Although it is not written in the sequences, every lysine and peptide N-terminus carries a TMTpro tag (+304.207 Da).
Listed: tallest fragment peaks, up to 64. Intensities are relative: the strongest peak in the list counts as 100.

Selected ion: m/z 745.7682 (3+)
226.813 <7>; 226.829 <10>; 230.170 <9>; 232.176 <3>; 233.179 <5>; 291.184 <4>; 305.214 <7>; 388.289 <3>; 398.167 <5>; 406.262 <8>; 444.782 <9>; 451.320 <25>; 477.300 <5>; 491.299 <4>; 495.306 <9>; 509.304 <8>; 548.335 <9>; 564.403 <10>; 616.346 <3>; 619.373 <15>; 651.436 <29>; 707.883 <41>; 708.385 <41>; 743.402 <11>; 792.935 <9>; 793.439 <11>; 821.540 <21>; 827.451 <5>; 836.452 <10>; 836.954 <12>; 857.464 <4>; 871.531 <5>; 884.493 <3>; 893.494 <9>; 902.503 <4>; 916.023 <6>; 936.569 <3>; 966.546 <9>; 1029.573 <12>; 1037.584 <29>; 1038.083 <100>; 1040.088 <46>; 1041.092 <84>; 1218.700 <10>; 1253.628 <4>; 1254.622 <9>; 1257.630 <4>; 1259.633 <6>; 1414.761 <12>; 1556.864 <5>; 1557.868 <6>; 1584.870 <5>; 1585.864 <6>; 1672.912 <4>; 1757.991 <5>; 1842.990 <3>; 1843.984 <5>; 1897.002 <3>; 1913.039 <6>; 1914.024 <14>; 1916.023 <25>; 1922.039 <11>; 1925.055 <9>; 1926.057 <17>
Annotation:
451.320 y1
564.403 y2
651.436 y3
821.540 y5
936.569 y6
1218.700 y10
406.262 b1
477.300 b2
548.335 b3
619.373 b4
444.782 b6^2+
509.304 b7^2+
1414.761 b12
707.883 b12^2+
743.402 b13^2+
1584.870 b14
792.935 b14^2+
836.452 b15^2+
871.531 b6-17
827.451 b15-18^2+
1556.864 a14
398.167 int. PGGAD
305.214 tag ion
708.385 b12^2+ M+1
793.439 b14^2+ M+1
836.954 b15^2+ M+1
1557.868 a14 M+1
1585.864 b14 M+1
Candidate sequences:
1. TAAAIREPGGADAVSLK	0.99
PTMs: only the fixed ones
Elemental formula: C85[13C]14H169N23[15N]4O30
Calculated mass: 2234.2880 Da
Error: -2.3 ppm
Bond coverage: 12 of 16
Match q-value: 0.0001
From protein: Putative membrane protein with protease subunit (Bd2675, Q6MJU3)
Residues: 248-264
Precursor neutral mass: 2234.283 Da

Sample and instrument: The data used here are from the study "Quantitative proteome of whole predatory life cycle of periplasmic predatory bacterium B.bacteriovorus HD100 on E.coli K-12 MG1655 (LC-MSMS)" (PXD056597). The analysed material came from Bdellovibrio bacteriovorus HD100. Sample conditions: strain: HD100 and K-12 MG1655; material: cell pellet; genotype: wild type; medium: Ca/HEPES buffer. Proteolysis: trypsin. Spectra were acquired on Orbitrap Fusion Lumos.